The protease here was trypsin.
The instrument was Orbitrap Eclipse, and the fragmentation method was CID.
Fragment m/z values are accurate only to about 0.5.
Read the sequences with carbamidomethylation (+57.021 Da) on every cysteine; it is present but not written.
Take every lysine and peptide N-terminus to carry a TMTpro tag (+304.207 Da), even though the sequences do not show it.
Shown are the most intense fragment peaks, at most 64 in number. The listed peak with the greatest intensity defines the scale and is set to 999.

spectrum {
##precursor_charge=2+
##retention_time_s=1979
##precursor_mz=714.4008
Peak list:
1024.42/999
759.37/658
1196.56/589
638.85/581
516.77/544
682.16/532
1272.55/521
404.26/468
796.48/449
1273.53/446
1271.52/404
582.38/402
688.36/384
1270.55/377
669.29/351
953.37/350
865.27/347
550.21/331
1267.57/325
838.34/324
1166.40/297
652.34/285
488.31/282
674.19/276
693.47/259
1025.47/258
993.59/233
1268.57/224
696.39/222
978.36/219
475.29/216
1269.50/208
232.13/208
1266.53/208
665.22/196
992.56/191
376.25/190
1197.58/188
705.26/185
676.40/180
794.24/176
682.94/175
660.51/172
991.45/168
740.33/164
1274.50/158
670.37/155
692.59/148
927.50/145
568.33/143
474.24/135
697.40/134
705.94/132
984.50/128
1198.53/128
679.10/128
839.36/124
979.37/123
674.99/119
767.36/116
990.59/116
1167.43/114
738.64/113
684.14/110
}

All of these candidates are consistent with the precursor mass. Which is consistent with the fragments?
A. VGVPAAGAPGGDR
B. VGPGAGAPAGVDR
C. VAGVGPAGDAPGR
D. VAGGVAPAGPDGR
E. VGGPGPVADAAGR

Choose D, VAGGVAPAGPDGR. Matches among the b and y ions: 3 for A, 2 for B, 8 for C, 13 for D and 4 for E.

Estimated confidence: 0.99
Ions assigned: {"232.13": "y2 +GR", "669.29": "y7", "740.33": "y8 +A", "839.36": "y9 +V", "953.37": "y11 +GG", "1024.42": "y12 +A", "404.26": "b1 +V", "475.29": "b2 +A", "688.36": "b5 +GGV", "759.37": "b6 +A", "927.50": "b8 +PA", "984.50": "b9 +G", "1196.56": "b11 +PD", "376.25": "a1", "705.26": "precursor-H2O++", "1025.47": "y12 isotope", "1197.58": "b11 isotope"}